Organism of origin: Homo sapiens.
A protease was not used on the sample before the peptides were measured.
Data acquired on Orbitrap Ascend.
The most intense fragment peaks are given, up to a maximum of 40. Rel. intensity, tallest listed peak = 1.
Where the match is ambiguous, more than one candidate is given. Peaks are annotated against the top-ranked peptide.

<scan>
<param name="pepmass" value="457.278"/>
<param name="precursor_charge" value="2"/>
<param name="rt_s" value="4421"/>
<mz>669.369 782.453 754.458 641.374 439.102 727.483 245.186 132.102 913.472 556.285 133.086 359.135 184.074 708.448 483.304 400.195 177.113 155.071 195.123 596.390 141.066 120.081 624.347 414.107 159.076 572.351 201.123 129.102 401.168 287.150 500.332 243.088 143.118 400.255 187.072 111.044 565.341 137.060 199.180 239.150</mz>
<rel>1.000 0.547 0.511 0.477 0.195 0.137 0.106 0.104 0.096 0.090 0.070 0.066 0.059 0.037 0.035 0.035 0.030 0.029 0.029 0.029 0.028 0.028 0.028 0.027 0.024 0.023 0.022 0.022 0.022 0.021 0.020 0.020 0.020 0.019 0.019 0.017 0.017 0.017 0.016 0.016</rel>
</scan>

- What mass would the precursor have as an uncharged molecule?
  From (m/z − 1.00728) × 2 we get 912.541 Da.

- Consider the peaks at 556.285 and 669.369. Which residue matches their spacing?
  The match is leucine or isoleucine (L/I): gap 113.084, residue mass 113.084.

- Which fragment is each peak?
  669.369 (b7), 782.453 (b8), 754.458 (a8), 641.374 (a7), 727.483 (y7), 245.186 (y2), 132.102 (y1), 556.285 (b6), 400.195 (b4), 159.076 (a2), 187.072 (b2)

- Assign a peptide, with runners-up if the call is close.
  * GEGRVGIIL, 99%

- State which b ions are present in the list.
  b2, b4, b6, b7 and b8.

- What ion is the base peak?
  Peak at m/z 669.369, assigned b7: the first 7 residues (GEGRVGI), charge 1+.